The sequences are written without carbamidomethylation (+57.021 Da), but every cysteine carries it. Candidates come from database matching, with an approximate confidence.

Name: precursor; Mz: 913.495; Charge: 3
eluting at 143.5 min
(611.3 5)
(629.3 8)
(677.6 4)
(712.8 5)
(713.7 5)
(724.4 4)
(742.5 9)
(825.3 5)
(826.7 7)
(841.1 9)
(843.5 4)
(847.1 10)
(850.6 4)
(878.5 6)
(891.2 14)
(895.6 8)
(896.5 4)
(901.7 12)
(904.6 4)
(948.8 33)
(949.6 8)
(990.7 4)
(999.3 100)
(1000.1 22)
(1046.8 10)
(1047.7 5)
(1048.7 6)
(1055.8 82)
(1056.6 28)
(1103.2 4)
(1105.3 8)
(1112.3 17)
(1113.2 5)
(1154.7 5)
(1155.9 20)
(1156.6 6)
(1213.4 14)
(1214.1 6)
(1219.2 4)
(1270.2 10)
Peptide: AELDSLLTDEQVASAPVLVLGNKIDK (90%)
Monoisotopic mass: 2737.4749 Da
Matched intensity: 65%
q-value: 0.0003
Precursor neutral mass: 2737.463 Da
Fragment matches: 611.3 is b6-H2O, 629.3 is b6, 677.6 is y13(2+), 724.4 is b7-H2O, 742.5 is b7, 826.7 is y16(2+), 843.5 is b8, 847.1 is y24(3+), 891.2 is y17(2+), 948.8 is y18(2+), 999.3 is y19(2+), 1046.8 is y20-H2O(2+), 1055.8 is y20(2+), 1112.3 is y21(2+), 1155.9 is y22(2+), 1213.4 is y23(2+)

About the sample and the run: Species: Magallana gigas. Enzyme used for proteolysis: trypsin. The method of fragmentation was CID. The fragment scans are low resolution (about ±0.5 m/z).